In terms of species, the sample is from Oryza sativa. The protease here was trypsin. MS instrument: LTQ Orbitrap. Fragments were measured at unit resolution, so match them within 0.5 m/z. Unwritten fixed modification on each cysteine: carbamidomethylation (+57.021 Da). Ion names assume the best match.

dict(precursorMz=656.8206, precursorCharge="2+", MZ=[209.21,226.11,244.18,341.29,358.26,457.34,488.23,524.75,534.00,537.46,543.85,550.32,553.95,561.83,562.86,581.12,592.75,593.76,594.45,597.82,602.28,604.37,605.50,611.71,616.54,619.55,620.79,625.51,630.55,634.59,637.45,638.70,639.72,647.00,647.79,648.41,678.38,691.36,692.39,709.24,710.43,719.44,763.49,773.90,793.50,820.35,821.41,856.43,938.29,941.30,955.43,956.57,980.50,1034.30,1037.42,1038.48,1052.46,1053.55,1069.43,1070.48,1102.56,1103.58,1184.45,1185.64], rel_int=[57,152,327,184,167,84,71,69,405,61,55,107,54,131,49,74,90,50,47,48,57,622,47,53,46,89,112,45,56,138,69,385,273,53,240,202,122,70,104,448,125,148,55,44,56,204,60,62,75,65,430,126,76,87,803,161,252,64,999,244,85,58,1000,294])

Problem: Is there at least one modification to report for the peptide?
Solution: Modifications to report: none.

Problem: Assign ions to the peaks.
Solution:
| m/z | ion |
|---|---|
| 226.11 | y2-18 |
| 244.18 | y2 |
| 358.26 | y3 |
| 457.34 | y4 |
| 592.75 | y10^2 |
| 604.37 | y5 |
| 605.50 | y5 M+1 |
| 647.79 | prec-18^2 |
| 691.36 | b6-18 |
| 709.24 | b6 |
| 710.43 | b6 M+1 |
| 719.44 | y6 |
| 820.35 | y7 |
| 821.41 | y7 M+1 |
| 856.43 | b7 |
| 938.29 | b8-17 |
| 955.43 | b8 |
| 956.57 | b8 M+1 |
| 980.50 | y8 |
| 1037.42 | y9 |
| 1038.48 | y9 M+1 |
| 1052.46 | b9-17 |
| 1053.55 | b9-17 M+1 |
| 1069.43 | b9 |
| 1070.48 | b9 M+1 |
| 1184.45 | y10 |
| 1185.64 | y10 M+1 |

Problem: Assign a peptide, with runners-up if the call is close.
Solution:
- KFGCTDFVNPK, 0.99

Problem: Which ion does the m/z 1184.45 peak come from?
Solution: The annotation at m/z 1184.45 is y10, which stands for the last 10 residues (FGCTDFVNPK), charge 1+.